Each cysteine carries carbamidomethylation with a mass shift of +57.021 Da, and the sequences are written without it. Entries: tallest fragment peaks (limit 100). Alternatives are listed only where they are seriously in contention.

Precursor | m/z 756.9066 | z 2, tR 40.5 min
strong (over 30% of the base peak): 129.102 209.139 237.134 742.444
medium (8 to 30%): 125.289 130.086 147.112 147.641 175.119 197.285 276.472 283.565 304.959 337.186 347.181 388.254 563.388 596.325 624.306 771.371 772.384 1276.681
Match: HVQYGSVPAVSAAVK
Probability correct: 0.90
Could also be: none close
PTMs: none
Molecular formula: C68H109N19O20
Theoretical neutral mass: 1511.8096 Da
Mass error: -7.3 ppm
Intensity explained: 72%
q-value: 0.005
Residues whose order the peaks leave open: H1-V2, Q3-V7, P8-S11, A12-V14
Assigned peaks: 129.102 (y1-H2O); 130.086 (y1-NH3); 147.112 (y1); 209.139 (a2); 237.134 (b2); 347.181 (b3-H2O); 388.254 (y4); 742.444 (y8); 771.371 (b7); 1276.681 (y13)

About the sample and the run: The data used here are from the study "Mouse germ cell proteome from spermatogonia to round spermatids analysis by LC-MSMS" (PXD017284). Source organism: Mus musculus. Sample conditions: material: male germ cells; fraction: fraction 4. The digestion used trypsin. The measurements used Q Exactive HF as the mass spectrometer and HCD for fragmentation.